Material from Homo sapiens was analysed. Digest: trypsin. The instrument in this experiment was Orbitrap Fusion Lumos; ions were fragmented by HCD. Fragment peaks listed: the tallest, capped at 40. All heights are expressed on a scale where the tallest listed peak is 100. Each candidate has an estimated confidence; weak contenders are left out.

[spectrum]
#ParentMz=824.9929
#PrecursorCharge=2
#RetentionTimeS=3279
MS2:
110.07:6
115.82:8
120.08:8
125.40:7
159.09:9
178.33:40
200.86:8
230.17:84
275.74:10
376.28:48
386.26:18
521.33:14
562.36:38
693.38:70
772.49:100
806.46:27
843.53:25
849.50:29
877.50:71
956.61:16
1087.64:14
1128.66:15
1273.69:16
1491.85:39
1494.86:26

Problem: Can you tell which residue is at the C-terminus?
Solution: K = lysine.

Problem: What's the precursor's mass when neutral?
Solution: M = (m/z − 1.00728) × 2 = 1647.971 Da.

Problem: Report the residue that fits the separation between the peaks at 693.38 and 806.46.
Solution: Observed 113.08, residue mass 113.08, matched to leucine or isoleucine (L/I).

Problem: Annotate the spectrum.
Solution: {"376.28": "y1", "562.36": "y2", "772.49": "y4", "843.53": "y5", "956.61": "y6", "1128.66": "y8", "521.33": "b2", "693.38": "b4", "806.46": "b5", "877.50": "b6", "1087.64": "b8", "849.50": "a6", "159.09": "Imm-W", "230.17": "intact tag"}

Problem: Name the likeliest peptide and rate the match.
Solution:
1. YK[TMT6plex]GDLAPLWK[TMT6plex] | 99%

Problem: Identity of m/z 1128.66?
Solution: The signal at m/z 1128.66 is annotated y8: the last 8 residues (GDLAPLWK), charge 1+.

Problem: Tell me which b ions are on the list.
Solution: b2, b4, b5, b6 and b8.